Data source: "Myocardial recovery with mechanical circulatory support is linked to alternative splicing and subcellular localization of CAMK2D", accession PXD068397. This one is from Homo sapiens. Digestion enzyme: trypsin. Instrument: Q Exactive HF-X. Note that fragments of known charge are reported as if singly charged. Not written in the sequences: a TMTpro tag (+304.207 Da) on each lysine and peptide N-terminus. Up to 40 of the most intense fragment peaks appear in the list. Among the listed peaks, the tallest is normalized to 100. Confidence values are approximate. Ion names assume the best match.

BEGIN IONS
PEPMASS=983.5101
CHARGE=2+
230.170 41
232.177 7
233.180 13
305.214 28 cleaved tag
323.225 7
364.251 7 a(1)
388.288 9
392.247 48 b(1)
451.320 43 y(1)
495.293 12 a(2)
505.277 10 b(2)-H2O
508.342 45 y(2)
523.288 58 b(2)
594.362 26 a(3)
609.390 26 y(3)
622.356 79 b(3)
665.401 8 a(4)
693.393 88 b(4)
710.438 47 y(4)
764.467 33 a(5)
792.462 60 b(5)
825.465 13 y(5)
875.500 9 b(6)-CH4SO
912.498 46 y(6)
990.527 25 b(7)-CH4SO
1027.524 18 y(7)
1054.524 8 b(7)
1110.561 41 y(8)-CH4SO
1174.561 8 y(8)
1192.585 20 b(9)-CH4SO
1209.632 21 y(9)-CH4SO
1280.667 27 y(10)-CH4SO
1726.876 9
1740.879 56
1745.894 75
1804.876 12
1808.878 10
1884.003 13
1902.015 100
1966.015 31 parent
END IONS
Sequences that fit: {"SMVAVM(+15.99)DSDTTGK": 0.99}
Calculated monoisotopic mass: 1965.0044 Da
Mass error: +0.6 ppm
Explained intensity: 71%
Bond coverage: 12 of 12
Protein match: Calpain small subunit 1 (CAPNS1, P04632)
Location: 146-158
Residues the ladder does not order: none